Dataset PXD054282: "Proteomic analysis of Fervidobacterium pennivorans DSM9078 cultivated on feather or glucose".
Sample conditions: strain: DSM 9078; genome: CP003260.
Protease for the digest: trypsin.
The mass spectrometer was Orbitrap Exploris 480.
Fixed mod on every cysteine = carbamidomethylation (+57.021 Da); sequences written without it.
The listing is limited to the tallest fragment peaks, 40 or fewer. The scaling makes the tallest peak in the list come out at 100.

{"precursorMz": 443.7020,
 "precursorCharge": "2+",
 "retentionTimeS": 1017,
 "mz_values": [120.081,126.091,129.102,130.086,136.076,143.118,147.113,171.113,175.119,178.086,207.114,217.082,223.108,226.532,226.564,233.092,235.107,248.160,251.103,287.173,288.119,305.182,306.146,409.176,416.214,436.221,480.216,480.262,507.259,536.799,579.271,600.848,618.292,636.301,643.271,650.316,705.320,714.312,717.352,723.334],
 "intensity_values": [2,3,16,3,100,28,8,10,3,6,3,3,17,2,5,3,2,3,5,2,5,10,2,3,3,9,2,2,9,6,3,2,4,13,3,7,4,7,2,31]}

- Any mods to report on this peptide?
  The answer is no.

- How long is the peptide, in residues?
  Residues: 8.

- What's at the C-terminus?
  K, that is, lysine.

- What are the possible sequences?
  YSEAMGTK, confident

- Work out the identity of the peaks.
  147.113  y1+
248.160  y2+
305.182  y3+
436.221  y4+
507.259  y5+
636.301  y6+
723.334  y7+
251.103  b2+
129.102  y1-H2O+
130.086  y1-NH3+
287.173  y3-H2O+
618.292  y6-H2O+
705.320  y7-H2O+
233.092  b2-H2O+
223.108  a2+
217.082  internal SE
288.119  internal SEA
136.076  imm(Y)

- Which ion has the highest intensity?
  m/z 136.076 is labelled imm(Y), which refers to the immonium ion of tyrosine.